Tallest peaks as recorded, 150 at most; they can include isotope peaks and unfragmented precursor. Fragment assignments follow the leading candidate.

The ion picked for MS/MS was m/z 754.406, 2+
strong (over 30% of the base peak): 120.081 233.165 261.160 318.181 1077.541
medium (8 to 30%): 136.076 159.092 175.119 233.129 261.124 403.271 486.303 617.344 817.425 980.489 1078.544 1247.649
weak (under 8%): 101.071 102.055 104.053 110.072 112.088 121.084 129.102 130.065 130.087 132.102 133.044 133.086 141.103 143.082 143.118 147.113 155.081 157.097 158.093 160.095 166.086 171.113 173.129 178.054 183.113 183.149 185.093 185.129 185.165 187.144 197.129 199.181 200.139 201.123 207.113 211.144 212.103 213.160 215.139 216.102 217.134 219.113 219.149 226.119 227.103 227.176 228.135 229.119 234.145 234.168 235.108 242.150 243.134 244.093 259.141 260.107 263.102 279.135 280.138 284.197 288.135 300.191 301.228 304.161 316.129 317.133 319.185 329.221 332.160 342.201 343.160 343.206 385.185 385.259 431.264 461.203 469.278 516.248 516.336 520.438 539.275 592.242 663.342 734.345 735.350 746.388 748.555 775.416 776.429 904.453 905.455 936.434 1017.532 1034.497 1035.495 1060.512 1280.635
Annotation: 175.119 -> y1, 486.303 -> y4, 617.344 -> y5, 746.388 -> y6, 817.425 -> y7, 980.489 -> y8, 1077.541 -> y9, 539.275 -> y9^2, 1247.649 -> y11, 261.160 -> b2, 318.181 -> b3, 431.264 -> b4, 158.093 -> y1-NH3, 259.141 -> y2-NH3, 469.278 -> y4-NH3, 1060.512 -> y9-NH3, 233.165 -> a2, 403.271 -> a4, 143.118 -> internal LG-CO, 171.113 -> internal LG, 183.149 -> internal LP-CO, 187.144 -> internal LT-CO, 197.129 -> internal LT-H2O, 207.113 -> internal YA-CO, 211.144 -> internal LP, 215.139 -> internal LT, 233.129 -> internal PY-CO, 235.108 -> internal YA, 261.124 -> internal PY, 284.197 -> internal LGL, 332.160 -> internal PYA, 461.203 -> internal PYAE, 592.242 -> internal PYAEM, 102.055 -> imm(E), 104.053 -> imm(M), 112.088 -> imm(R-NH3), 120.081 -> imm(F), 136.076 -> imm(Y), 121.084 -> imm(F) iso1, 234.168 -> a2 iso1, 319.185 -> b3 iso1, 1078.544 -> y9 iso1
Peptide call: FLGLPYAEMPLTR
Confidence: 0.99
Not ruled out: none
Elemental formula: C71H110N16O18S | Monoisotopic mass: 1506.7905 Da | Explained intensity: 77% | Bond coverage: 9 of 12 | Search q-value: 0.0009 | Measured neutral mass: 1506.797 Da | Stretches of unproven order: F1-L2, P10-T12

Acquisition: Taxonomy: Macrostomum lignano. Recorded for this sample: strain: DV1; material: tail tissue; extract: deglycosylated. Protein cleavage by trypsin. Instrument = Q Exactive; fragmentation = HCD.